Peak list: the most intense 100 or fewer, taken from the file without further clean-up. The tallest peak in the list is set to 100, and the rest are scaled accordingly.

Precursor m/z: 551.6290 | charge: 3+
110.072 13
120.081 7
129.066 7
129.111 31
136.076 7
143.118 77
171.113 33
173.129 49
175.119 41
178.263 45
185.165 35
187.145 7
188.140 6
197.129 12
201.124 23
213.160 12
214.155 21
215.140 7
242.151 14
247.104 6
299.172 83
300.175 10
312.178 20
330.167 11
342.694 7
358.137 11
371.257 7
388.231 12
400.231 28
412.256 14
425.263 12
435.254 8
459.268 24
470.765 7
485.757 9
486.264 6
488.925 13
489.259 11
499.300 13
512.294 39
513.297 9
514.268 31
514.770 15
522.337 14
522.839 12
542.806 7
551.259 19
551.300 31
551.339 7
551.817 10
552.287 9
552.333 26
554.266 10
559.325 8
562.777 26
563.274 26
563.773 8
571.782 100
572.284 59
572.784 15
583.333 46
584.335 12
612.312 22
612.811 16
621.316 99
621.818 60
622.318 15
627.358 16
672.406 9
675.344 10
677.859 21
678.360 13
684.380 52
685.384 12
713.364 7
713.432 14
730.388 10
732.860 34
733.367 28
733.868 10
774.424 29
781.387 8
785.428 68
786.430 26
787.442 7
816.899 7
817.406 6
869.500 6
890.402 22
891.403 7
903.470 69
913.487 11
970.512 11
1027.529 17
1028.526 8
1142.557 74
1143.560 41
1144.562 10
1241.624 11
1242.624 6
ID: GLQIVN(deam)GGQTTASLHR [99%]
Modifications: deamidation on N6 | Precursor error: +0.6 ppm | Bonds covered: 14 of 15 | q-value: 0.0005 | Measured neutral mass: 1651.865 Da
Fragment ions: 110.07 -> Imm-H, 143.12 -> a2, 171.11 -> b2, 173.13 -> int SL-CO, 175.12 -> y1, 185.17 -> int IV-CO, 201.12 -> int SL, 213.16 -> int IV, 214.16 -> int LQ-CO, 242.15 -> int LQ, 299.17 -> b3, 300.18 -> b3 isotope, 312.18 -> y2, 342.69 -> y6++, 358.14 -> int N(deam)GGQ, 412.26 -> b4, 425.26 -> y3, 485.76 -> y9++, 512.29 -> y4, 513.30 -> y4 isotope, 514.27 -> y10++, 514.77 -> y10++ isotope, 562.78 -> y11-H2O++, 563.27 -> y11-H2O++ isotope, 563.77 -> y11-H2O++ 2nd isotope, 571.78 -> y11++, 572.28 -> y11++ isotope, 572.78 -> y11++ 2nd isotope, 583.33 -> y5, 584.34 -> y5 isotope, 612.31 -> y12-H2O++, 612.81 -> y12-H2O++ isotope, 621.32 -> y12++, 621.82 -> y12++ isotope, 622.32 -> y12++ 2nd isotope, 677.86 -> y13++, 678.36 -> y13++ isotope, 684.38 -> y6, 685.38 -> y6 isotope, 785.43 -> y7, 786.43 -> y7 isotope, 913.49 -> y8, 970.51 -> y9, 1027.53 -> y10, 1028.53 -> y10 isotope, 1142.56 -> y11, 1143.56 -> y11 isotope, 1144.56 -> y11 2nd isotope, 1241.62 -> y12, 1242.62 -> y12 isotope

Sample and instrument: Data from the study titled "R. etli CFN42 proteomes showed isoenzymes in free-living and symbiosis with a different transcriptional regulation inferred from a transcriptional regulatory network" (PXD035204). The sample derives from Rhizobium etli CFN 42. The sample: strain: CFN42; material: free-living cells; setting: free-living culture; time: 6 h growth; medium: minimal medium with ammonium chloride and succinate. Proteolysis was carried out with trypsin. The measurements used LTQ as the mass spectrometer and HCD for fragmentation.